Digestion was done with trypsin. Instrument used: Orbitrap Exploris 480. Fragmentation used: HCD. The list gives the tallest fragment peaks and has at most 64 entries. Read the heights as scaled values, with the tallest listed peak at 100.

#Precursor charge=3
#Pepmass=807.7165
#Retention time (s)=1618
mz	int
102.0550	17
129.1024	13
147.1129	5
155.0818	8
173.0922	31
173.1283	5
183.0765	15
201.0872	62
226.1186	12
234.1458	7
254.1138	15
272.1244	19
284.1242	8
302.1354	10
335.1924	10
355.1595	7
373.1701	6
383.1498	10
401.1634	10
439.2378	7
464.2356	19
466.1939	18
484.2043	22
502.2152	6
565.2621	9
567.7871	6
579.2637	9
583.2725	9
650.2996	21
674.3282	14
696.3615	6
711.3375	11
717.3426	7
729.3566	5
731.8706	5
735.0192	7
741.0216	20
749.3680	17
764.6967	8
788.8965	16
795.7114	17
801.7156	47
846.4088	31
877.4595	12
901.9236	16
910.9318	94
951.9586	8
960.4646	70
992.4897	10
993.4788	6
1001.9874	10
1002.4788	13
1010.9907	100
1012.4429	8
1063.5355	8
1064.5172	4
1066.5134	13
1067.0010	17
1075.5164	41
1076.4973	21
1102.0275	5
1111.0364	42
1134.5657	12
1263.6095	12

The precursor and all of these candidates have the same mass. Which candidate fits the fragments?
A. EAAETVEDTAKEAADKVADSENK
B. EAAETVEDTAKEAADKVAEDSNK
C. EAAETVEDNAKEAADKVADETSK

Choice C, EAAETVEDNAKEAADKVADETSK. Matches among the b and y ions: 12 for A, 12 for B and 27 for C.

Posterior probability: 99%
Peaks accounted for: 147.11 -> y1, 234.15 -> y2, 335.19 -> y3, 464.24 -> y4, 579.26 -> y5, 650.30 -> y6, 749.37 -> y7, 877.46 -> y8, 439.24 -> y8++, 992.49 -> y9, 1063.54 -> y10, 1134.57 -> y11, 567.79 -> y11++, 1263.61 -> y12, 696.36 -> y13++, 731.87 -> y14++, 788.90 -> y15++, 846.41 -> y16++, 910.93 -> y17++, 960.46 -> y18++, 1010.99 -> y19++, 1075.52 -> y20++, 717.34 -> y20+++, 1111.04 -> y21++, 741.02 -> y21+++, 764.70 -> y22+++, 201.09 -> b2, 272.12 -> b3, 401.16 -> b4, 502.22 -> b5, 129.10 -> y1-H2O, 901.92 -> y17-H2O++, 951.96 -> y18-NH3++, 1001.99 -> y19-H2O++, 1002.48 -> y19-NH3++, 1066.51 -> y20-H2O++, 1067.00 -> y20-NH3++, 1102.03 -> y21-H2O++, 183.08 -> b2-H2O, 254.11 -> b3-H2O, 484.20 -> b5-H2O, 583.27 -> b6-H2O, 102.06 -> a1, 173.09 -> a2, 373.17 -> a4, 801.72 -> prec-H2O+++, 284.12 -> int. AET-H2O, 302.14 -> int. AET